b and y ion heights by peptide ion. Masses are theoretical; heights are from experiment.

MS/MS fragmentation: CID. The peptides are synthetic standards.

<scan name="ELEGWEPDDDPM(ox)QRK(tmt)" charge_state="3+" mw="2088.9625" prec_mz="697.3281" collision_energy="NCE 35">
<peak_list>
  <ion mz="372.177" intensity="1" assignment="b3"/>
  <ion mz="376.276" intensity="4" assignment="y1"/>
  <ion mz="429.198" intensity="1" assignment="b4"/>
  <ion mz="452.765" intensity="10" assignment="y5++"/>
  <ion mz="510.279" intensity="5" assignment="y6++"/>
  <ion mz="567.792" intensity="3" assignment="y7++"/>
  <ion mz="615.277" intensity="7" assignment="b5"/>
  <ion mz="625.306" intensity="3" assignment="y8++"/>
  <ion mz="660.435" intensity="4" assignment="y3"/>
  <ion mz="673.832" intensity="100" assignment="y9++"/>
  <ion mz="738.354" intensity="42" assignment="y10++"/>
  <ion mz="744.320" intensity="7" assignment="b6"/>
  <ion mz="831.393" intensity="8" assignment="y11++"/>
  <ion mz="857.854" intensity="1" assignment="b14++"/>
  <ion mz="859.904" intensity="20" assignment="y12++"/>
  <ion mz="924.425" intensity="7" assignment="y13++"/>
  <ion mz="1019.551" intensity="1" assignment="y6"/>
  <ion mz="1186.453" intensity="2" assignment="b10"/>
</peak_list>
</scan>

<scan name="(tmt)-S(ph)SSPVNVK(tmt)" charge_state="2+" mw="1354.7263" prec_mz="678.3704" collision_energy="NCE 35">
<peak_list>
  <ion mz="344.731" intensity="40" assignment="y4++"/>
  <ion mz="376.276" intensity="100" assignment="y1"/>
  <ion mz="393.258" intensity="12" assignment="y5++"/>
  <ion mz="397.169" intensity="24" assignment="b1"/>
  <ion mz="475.344" intensity="26" assignment="y2"/>
  <ion mz="480.290" intensity="7" assignment="y7++"/>
  <ion mz="484.201" intensity="6" assignment="b2"/>
  <ion mz="571.233" intensity="28" assignment="b3"/>
  <ion mz="589.387" intensity="29" assignment="y3"/>
  <ion mz="668.285" intensity="2" assignment="b4"/>
  <ion mz="688.456" intensity="5" assignment="y4"/>
  <ion mz="767.354" intensity="17" assignment="b5"/>
  <ion mz="785.508" intensity="86" assignment="y5"/>
  <ion mz="872.540" intensity="21" assignment="y6"/>
  <ion mz="881.397" intensity="28" assignment="b6"/>
  <ion mz="959.572" intensity="39" assignment="y7"/>
  <ion mz="980.465" intensity="32" assignment="b7"/>
</peak_list>
</scan>

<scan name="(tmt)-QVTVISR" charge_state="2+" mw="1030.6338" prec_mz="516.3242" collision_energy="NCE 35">
<peak_list>
  <ion mz="175.119" intensity="35" assignment="y1"/>
  <ion mz="262.151" intensity="7" assignment="y2"/>
  <ion mz="288.179" intensity="5" assignment="y5++"/>
  <ion mz="358.229" intensity="59" assignment="b1"/>
  <ion mz="375.235" intensity="8" assignment="y3"/>
  <ion mz="457.297" intensity="29" assignment="b2"/>
  <ion mz="474.303" intensity="40" assignment="y4"/>
  <ion mz="558.345" intensity="34" assignment="b3"/>
  <ion mz="575.351" intensity="40" assignment="y5"/>
  <ion mz="657.413" intensity="100" assignment="b4"/>
  <ion mz="674.420" intensity="73" assignment="y6"/>
  <ion mz="770.497" intensity="80" assignment="b5"/>
  <ion mz="857.529" intensity="63" assignment="b6"/>
</peak_list>
</scan>

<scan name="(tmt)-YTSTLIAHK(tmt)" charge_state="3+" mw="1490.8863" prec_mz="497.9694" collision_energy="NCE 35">
<peak_list>
  <ion mz="257.171" intensity="69" assignment="y2++"/>
  <ion mz="292.690" intensity="34" assignment="y3++"/>
  <ion mz="349.232" intensity="15" assignment="y4++"/>
  <ion mz="376.276" intensity="83" assignment="y1"/>
  <ion mz="393.234" intensity="3" assignment="b1"/>
  <ion mz="405.774" intensity="5" assignment="y5++"/>
  <ion mz="456.297" intensity="3" assignment="y6++"/>
  <ion mz="513.335" intensity="100" assignment="y2"/>
  <ion mz="550.337" intensity="3" assignment="y8++"/>
  <ion mz="558.816" intensity="27" assignment="b8++"/>
  <ion mz="581.313" intensity="6" assignment="b3"/>
  <ion mz="584.372" intensity="74" assignment="y3"/>
  <ion mz="682.361" intensity="31" assignment="b4"/>
  <ion mz="697.456" intensity="9" assignment="y4"/>
  <ion mz="795.445" intensity="88" assignment="b5"/>
  <ion mz="908.529" intensity="24" assignment="b6"/>
  <ion mz="979.566" intensity="31" assignment="b7"/>
</peak_list>
</scan>